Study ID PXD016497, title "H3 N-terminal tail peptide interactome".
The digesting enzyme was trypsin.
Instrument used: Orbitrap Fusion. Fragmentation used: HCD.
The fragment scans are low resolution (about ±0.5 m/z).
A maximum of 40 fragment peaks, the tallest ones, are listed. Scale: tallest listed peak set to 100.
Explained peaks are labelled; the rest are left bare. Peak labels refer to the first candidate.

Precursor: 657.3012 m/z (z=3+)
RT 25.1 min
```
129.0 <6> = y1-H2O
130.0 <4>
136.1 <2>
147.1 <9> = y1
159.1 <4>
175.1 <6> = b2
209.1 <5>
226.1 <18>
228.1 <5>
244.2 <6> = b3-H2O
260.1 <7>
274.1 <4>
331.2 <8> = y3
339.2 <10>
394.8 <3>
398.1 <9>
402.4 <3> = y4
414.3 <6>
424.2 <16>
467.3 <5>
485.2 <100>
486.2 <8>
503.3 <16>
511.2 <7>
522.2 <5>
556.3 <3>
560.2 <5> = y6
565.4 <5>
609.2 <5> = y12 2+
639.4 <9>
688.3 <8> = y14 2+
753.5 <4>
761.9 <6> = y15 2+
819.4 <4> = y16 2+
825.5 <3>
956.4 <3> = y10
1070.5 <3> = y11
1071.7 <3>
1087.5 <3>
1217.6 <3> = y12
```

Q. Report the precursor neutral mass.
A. A neutral mass of 1968.882 Da follows from (m/z − 1.00728) × 3.

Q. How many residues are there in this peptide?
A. It contains 20 residues.

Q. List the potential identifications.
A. SSSADFGTFNSTAHSAAPSK [98%]